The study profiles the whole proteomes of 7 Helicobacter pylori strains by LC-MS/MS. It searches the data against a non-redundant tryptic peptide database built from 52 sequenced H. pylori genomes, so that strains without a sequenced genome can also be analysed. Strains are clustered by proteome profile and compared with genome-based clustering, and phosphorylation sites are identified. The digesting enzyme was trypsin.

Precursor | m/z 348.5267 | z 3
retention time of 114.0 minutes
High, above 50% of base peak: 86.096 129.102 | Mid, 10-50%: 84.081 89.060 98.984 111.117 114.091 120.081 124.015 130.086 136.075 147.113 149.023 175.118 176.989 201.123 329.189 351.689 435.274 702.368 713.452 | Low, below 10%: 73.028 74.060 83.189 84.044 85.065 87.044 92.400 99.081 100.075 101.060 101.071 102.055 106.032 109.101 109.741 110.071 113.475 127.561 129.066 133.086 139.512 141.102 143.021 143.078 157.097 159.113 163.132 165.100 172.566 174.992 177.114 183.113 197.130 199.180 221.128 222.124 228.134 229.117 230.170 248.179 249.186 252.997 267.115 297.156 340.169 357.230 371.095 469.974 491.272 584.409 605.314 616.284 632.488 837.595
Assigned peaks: y1 = 147.113, y1++ = 74.060, y3 = 491.272, y4 = 605.314, y5 = 702.368, y5++ = 351.689, y1-H2O = 129.102, y1-NH3 = 130.086, a2 = 199.180, immonium K-NH3 = 84.081, immonium L/I = 86.096
Peptide matches:
1. ILDPNM[Carbamidomethyl]RK, probability 50%